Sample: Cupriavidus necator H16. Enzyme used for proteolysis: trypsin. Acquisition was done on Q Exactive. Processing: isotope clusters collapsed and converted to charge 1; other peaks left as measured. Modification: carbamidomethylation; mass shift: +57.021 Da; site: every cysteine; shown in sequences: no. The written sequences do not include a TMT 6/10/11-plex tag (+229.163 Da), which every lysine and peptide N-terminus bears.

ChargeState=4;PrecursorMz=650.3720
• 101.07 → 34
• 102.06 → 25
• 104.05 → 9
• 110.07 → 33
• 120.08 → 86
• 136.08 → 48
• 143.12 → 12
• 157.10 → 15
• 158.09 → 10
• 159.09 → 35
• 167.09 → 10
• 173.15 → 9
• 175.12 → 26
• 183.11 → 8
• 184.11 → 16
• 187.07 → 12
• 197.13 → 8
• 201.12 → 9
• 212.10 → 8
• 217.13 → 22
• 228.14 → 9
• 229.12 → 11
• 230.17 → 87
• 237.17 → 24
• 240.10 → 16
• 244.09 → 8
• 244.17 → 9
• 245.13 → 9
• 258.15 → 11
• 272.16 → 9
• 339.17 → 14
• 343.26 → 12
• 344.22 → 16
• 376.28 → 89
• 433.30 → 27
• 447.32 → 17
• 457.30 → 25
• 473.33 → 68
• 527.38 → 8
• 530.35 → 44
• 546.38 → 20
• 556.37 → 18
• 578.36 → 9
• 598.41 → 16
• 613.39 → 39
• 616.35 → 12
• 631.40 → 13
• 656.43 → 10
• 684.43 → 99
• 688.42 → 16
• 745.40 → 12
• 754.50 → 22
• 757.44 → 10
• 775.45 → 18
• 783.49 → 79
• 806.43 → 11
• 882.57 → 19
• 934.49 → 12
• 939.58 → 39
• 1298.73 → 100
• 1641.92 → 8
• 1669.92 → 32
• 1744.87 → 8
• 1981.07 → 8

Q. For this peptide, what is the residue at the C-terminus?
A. Lysine [K].

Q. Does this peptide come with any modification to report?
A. The answer is no.

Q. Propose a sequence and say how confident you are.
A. NIVGAVVGVQPFGGEGLSGTGPK
Match confidence: 0.99

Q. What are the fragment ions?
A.
101.07  immonium Q
102.06  immonium E
120.08  immonium F
157.10  int(VG)
183.11  int(LS-H2O)
187.07  int(GE)
201.12  int(LS)
217.13  int(PF-CO)
228.14  int(VQ)
230.17  cleaved tag
237.17  y2++
244.09  int(GGE)
245.13  int(PF)
258.15  int(GLS)
344.22  b1+
376.28  y1+
457.30  b2+
473.33  y2+
530.35  y3+
556.37  b3+
613.39  b4+
631.40  y4+
656.43  a5+
684.43  b5+
688.42  y5+
757.44  y6-H2O+
775.45  y6+
783.49  b6+
882.57  b7+
939.58  b8+

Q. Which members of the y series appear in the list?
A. y1, y2, y3, y4, y5 and y6.

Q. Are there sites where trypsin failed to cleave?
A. No site was missed.

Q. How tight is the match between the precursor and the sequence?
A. Calculated m/z: 650.3718; error: +0.2 ppm.

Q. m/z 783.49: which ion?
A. The ion observed at m/z 783.49 is b6+. It represents the first 6 residues (NIVGAV), charge 1+.